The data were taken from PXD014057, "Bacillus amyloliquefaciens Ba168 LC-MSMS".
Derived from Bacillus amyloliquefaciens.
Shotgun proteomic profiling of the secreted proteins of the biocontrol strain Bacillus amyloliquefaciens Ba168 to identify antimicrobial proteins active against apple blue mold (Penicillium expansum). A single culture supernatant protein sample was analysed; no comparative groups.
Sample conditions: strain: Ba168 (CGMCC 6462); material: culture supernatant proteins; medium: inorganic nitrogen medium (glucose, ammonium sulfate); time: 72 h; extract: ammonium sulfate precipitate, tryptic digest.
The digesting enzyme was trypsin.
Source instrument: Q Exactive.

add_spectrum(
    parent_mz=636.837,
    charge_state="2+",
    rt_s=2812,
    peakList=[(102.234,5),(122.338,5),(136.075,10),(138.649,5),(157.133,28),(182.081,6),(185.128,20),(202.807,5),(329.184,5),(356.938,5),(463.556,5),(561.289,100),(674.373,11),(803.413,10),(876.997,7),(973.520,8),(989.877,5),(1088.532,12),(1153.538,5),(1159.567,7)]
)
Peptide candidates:
1. IADGLEIPSTEK (prob. 0.99)
Modified residues: none; Cleavages seen: 6 of 11; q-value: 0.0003; Precursor neutral mass: 1271.659 Da
Fragment annotation:
- 157.13: a2
- 185.13: b2
- 561.29: y5
- 674.37: y6
- 803.41: y7
- 973.52: y9
- 1088.53: y10
- 1159.57: y11